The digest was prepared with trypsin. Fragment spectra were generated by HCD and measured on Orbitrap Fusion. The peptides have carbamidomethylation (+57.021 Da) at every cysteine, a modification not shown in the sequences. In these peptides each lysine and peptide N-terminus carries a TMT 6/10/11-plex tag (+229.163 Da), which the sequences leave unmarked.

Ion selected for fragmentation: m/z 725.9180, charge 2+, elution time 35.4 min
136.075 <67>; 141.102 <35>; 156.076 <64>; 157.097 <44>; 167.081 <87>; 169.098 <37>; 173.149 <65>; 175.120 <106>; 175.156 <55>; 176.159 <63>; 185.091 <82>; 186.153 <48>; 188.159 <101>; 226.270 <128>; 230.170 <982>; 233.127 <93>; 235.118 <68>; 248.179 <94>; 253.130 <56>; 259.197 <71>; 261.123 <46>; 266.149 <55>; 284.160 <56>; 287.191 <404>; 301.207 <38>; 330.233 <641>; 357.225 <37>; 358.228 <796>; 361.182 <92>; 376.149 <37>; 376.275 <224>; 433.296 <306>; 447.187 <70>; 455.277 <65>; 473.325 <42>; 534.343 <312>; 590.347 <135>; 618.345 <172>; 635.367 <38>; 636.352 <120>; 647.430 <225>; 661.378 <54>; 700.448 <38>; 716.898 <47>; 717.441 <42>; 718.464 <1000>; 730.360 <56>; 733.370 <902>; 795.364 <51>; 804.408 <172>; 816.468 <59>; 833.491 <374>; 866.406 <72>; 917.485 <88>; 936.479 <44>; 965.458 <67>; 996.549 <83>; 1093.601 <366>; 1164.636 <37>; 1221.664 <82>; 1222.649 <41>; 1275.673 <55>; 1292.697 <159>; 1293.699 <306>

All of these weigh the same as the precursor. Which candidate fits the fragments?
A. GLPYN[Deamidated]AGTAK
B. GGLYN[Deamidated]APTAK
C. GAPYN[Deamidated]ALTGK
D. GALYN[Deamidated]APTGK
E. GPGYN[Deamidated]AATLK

C = GAPYN[Deamidated]ALTGK.

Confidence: very strong
Identified fragments: y5 = 718.464, intact tag = 230.170, b5 = 733.370, b2 = 358.228, a2 = 330.233, b1 = 287.191, y6 = 833.491, y8 = 1093.601, y3 = 534.343, y2 = 433.296, y4 = 647.430, y1 = 376.275, b4 = 618.345, b6 = 804.408, a4 = 590.347, int. PY-CO = 233.127, b7 = 917.485, y7 = 996.549, a1 = 259.197, int. APYN[Deamidated] = 447.187, imm Y = 136.075, b3 = 455.277, y6-NH3 = 816.468, int. PY = 261.123, y5-H2O = 700.448, y9 = 1164.636, int. PYN[Deamidated] = 376.149, int. AP = 169.098, int. AP-CO = 141.102